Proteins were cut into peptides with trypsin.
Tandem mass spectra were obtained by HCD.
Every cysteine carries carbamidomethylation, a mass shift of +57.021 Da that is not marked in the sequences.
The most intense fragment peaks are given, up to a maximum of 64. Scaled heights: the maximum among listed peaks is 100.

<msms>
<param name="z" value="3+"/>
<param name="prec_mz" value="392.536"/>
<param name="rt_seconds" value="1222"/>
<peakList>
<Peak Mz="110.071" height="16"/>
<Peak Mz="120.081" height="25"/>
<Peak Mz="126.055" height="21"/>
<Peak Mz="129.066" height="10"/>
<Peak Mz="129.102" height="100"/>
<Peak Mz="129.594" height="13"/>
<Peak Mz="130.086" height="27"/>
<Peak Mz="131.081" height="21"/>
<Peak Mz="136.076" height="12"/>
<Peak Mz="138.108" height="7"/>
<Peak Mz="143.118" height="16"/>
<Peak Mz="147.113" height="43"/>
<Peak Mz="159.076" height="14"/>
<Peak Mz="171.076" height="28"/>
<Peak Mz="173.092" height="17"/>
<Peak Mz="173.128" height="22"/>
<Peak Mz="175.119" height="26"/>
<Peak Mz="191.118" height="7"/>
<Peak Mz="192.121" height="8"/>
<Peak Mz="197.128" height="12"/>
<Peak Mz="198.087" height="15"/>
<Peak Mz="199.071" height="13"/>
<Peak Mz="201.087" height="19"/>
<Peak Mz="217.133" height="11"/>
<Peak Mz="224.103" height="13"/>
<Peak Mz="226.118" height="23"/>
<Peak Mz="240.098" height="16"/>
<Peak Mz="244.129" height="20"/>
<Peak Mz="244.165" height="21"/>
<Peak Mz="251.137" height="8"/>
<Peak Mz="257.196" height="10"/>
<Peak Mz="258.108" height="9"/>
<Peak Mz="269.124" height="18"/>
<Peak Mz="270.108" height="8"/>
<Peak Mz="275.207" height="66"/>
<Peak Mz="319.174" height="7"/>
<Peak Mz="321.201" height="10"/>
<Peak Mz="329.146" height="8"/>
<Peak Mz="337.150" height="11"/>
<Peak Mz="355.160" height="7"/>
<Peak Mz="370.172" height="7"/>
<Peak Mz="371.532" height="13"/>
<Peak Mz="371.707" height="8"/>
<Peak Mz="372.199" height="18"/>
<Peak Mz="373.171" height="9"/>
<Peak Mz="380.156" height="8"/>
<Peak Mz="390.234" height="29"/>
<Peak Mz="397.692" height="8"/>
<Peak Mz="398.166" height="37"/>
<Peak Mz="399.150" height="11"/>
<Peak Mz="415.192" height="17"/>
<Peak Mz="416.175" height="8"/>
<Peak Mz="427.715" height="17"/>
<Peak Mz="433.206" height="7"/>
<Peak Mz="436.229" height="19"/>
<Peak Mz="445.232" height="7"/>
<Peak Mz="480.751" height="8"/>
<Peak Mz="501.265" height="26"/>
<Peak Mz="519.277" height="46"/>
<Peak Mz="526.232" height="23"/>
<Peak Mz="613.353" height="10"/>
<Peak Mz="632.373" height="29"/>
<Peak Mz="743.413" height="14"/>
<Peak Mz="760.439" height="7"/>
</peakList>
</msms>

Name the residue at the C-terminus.
K, that is, lysine.

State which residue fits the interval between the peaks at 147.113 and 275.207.
The distance between the peaks is 128.094, which fits the residue mass of lysine (K), 128.095.

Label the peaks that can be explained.
147.113 (y1 +K), 275.207 (y2 +K), 138.108 (y2++), 390.234 (y3 +D), 519.277 (y4 +E), 445.232 (y7++ +EQL), 480.751 (y8++ +A), 416.175 (b4), 129.102 (y1-H2O), 130.086 (y1-NH3), 257.196 (y2-H2O), 129.594 (y2-NH3++), 501.265 (y4-H2O), 251.137 (y4-H2O++), 371.707 (y6-H2O++), 372.199 (y6-NH3++), 436.229 (y7-H2O++), 198.087 (b2-H2O), 199.071 (b2-NH3), 269.124 (b3-H2O), 270.108 (b3-NH3), 398.166 (b4-H2O), 399.150 (b4-NH3), 131.081 (int SA-CO), 159.076 (int SA), 173.092 (int AE-CO), 201.087 (int AE), 240.098 (int EQ-H2O), 244.129 (int DK), 258.108 (int EQ), 329.146 (int AEQ), 355.160 (int EDK-H2O), 373.171 (int EDK)

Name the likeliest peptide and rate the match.
QSAEQLEDKK
Chance of being right: 99%
Next best: none in contention

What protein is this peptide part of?
Phosphoacetylglucosamine mutase (PGM3, O95394), residues 389 to 398.

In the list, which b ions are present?
b4.

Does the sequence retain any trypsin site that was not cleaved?
1 missed: after K9.